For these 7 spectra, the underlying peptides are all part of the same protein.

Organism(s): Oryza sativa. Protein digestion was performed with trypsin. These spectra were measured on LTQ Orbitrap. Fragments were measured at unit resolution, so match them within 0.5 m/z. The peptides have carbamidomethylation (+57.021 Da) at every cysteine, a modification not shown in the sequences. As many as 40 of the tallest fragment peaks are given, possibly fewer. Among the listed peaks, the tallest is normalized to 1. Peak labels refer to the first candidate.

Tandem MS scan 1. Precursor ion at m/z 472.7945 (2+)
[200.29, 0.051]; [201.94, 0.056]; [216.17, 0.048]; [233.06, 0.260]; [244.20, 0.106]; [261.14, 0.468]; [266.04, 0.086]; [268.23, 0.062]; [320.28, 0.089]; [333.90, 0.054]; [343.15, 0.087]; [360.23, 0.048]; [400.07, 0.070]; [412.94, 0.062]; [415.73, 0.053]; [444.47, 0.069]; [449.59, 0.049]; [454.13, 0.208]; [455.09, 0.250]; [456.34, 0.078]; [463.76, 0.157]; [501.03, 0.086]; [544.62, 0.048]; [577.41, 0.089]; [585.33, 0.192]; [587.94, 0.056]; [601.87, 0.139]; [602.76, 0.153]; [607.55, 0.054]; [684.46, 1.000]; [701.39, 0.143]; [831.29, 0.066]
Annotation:
244.20  y2 +PK
343.15  y3 +V
585.33  y5 +EI
684.46  y6 +V
831.29  y7 +F
261.14  b2 +IF
360.23  b3 +V
701.39  b6 +EIV
233.06  a2
463.76  precursor-H2O++
Interpretation: IFVEIVPK
Match confidence: 99%

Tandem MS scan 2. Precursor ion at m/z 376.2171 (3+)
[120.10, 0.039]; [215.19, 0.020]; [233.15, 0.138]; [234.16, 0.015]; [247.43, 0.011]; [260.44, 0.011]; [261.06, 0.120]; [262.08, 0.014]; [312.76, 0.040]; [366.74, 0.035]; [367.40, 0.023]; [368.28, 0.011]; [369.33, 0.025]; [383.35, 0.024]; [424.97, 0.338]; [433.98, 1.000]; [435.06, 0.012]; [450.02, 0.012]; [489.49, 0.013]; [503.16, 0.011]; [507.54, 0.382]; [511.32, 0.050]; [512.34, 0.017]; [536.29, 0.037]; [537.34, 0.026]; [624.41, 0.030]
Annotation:
383.35  y3 +HAR
511.32  y4 +Q
624.41  y5 +I
312.76  y5++
369.33  y6++ +I
433.98  y7++ +E
507.54  y8++ +F
261.06  b2 +LF
424.97  y7-H2O++
233.15  a2
120.10  imm F
512.34  y4 isotope
Interpretation: LFEIIQHAR
Match confidence: 99%

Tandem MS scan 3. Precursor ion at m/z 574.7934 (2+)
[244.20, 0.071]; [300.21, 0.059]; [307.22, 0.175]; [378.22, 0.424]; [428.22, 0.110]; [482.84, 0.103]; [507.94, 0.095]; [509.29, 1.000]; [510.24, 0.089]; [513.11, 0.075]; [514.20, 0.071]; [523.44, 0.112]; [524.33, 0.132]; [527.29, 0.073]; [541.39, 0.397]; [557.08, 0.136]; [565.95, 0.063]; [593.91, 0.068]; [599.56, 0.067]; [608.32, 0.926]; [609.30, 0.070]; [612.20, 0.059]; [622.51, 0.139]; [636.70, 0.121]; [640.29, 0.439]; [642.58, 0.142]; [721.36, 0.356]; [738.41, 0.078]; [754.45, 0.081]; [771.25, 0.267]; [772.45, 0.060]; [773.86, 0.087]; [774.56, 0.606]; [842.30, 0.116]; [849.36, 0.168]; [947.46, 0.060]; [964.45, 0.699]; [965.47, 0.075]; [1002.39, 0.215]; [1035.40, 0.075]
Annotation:
307.22  y2 +CK
378.22  y3 +A
509.29  y4 +M
608.32  y5 +V
721.36  y6 +L
849.36  y7 +Q
964.45  y8 +D
482.84  y8++
1035.40  y9 +A
300.21  b3 +LAD
428.22  b4 +Q
541.39  b5 +L
640.29  b6 +V
771.25  b7 +M
842.30  b8 +A
1002.39  b9 +C
947.46  y8-NH3
523.44  b5-H2O
524.33  b5-NH3
622.51  b6-H2O
754.45  b7-NH3
565.95  precursor-H2O++
510.24  y4 isotope
609.30  y5 isotope
965.47  y8 isotope
Interpretation: LADQLVMACK
Match confidence: 99%

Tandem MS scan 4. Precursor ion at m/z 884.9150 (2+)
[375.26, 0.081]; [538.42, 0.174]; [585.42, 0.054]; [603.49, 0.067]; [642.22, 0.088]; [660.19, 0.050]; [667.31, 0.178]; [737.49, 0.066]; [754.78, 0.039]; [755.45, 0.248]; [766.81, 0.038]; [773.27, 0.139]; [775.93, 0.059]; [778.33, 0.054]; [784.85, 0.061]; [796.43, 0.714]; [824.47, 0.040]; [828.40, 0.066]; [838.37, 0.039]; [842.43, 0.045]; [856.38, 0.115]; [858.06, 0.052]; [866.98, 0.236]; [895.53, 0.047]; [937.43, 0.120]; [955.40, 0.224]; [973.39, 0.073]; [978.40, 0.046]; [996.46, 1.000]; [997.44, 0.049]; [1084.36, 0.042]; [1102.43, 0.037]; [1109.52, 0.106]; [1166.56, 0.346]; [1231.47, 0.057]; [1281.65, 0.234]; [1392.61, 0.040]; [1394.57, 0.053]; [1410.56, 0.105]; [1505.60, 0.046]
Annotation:
375.26  y3 +EAR
538.42  y4 +Y
667.31  y5 +E
796.43  y6 +E
895.53  y7 +V
996.46  y8 +T
1109.52  y9 +L
1166.56  y10 +G
1281.65  y11 +D
1410.56  y12 +E
784.85  y14++ +GT
828.40  y15++ +S
603.49  b6
660.19  b7 +G
773.27  b8 +L
973.39  b10 +TV
1102.43  b11 +E
1231.47  b12 +E
1394.57  b13 +Y
778.33  y6-H2O
978.40  y8-H2O
1392.61  y12-H2O
775.93  y14-H2O++
585.42  b6-H2O
642.22  b7-H2O
755.45  b8-H2O
856.38  b9-H2O
955.40  b10-H2O
1084.36  b11-H2O
1505.60  b14-H2O
997.44  y8 isotope
Interpretation: LSGTEDGLTVEEYEAR
Match confidence: 99%

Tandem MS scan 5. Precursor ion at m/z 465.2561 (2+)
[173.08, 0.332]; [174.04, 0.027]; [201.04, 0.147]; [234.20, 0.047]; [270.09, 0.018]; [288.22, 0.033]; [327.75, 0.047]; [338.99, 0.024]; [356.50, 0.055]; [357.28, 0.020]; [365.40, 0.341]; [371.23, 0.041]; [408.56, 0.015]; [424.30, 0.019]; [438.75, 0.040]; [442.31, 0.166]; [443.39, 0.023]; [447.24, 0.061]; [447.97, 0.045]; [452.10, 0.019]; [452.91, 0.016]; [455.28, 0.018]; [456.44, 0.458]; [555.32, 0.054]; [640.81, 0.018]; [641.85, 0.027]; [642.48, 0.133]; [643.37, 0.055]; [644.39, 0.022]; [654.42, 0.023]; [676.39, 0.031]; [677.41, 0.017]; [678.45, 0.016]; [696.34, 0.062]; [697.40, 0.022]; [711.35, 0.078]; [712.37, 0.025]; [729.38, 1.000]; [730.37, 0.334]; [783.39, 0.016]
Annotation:
234.20  y2 +SK
371.23  y3 +H
442.31  y4 +A
555.32  y5 +L
642.48  y6 +S
729.38  y7 +S
365.40  y7++
201.04  b2 +SI
288.22  b3 +S
696.34  b7
783.39  b8 +S
424.30  y4-H2O
711.35  y7-H2O
173.08  a2
456.44  precursor-H2O++
443.39  y4 isotope
643.37  y6 isotope
697.40  b7 isotope
730.37  y7 isotope
Interpretation: SISSLAHSK
Match confidence: 99%

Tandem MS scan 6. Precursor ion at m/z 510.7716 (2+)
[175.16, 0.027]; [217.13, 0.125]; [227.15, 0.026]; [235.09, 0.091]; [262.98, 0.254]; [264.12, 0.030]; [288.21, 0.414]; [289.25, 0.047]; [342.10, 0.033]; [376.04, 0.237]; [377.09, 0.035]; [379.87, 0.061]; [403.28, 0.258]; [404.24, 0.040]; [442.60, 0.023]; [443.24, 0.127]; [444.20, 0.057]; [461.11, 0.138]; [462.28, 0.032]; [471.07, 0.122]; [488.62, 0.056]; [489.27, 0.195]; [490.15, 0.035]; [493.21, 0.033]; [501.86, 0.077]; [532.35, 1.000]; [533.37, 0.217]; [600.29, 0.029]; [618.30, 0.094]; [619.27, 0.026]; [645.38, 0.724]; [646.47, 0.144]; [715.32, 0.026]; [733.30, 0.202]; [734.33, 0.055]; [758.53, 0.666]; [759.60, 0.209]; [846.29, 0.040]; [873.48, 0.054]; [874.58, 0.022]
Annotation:
175.16  y1 +R
288.21  y2 +L
403.28  y3 +D
532.35  y4 +E
645.38  y5 +L
758.53  y6 +L
379.87  y6++
873.48  y7 +D
262.98  b2 +FD
376.04  b3 +L
489.27  b4 +L
618.30  b5 +E
733.30  b6 +D
846.29  b7 +L
600.29  b5-H2O
715.32  b6-H2O
235.09  a2
501.86  precursor-H2O++
377.09  b3 isotope
404.24  y3 isotope
490.15  b4 isotope
533.37  y4 isotope
619.27  b5 isotope
646.47  y5 isotope
734.33  b6 isotope
759.60  y6 isotope
874.58  y7 isotope
Interpretation: FDLLEDLR
Match confidence: 99%

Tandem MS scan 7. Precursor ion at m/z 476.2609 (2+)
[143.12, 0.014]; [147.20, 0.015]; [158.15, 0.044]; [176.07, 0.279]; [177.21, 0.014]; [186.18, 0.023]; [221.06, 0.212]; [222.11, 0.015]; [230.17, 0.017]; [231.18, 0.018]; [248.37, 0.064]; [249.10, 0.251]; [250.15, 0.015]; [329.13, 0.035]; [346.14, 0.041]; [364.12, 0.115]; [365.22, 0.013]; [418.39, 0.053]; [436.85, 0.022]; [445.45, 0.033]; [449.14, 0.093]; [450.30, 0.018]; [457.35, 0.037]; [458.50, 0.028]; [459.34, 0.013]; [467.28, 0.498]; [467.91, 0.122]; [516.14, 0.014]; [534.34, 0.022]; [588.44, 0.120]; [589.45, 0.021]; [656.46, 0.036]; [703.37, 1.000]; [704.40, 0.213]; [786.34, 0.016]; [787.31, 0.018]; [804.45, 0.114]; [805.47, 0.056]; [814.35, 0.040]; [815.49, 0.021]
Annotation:
147.20  y1 +K
248.37  y2 +T
418.39  y4 +GL
588.44  y6 +LG
703.37  y7 +D
804.45  y8 +T
249.10  b2 +FT
364.12  b3 +D
534.34  b5 +LG
457.35  y5-H2O
346.14  b3-H2O
221.06  a2
467.28  precursor-H2O++
365.22  b3 isotope
589.45  y6 isotope
Interpretation: FTDLGGLTK
Match confidence: 99%

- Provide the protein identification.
  Fructose/tagatose bisphosphate aldolase (P0603C10.39-1, B9FSL7).

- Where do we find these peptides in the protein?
  IFVEIVPK (221-228), LADQLVMACK (312-321), FTDLGGLTK (362-370), LFEIIQHAR (527-535), SISSLAHSK (1213-1221), LSGTEDGLTVEEYEAR (1232-1247), FDLLEDLR (1286-1293).

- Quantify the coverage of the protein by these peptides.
  69 of its 1376 residues (5%).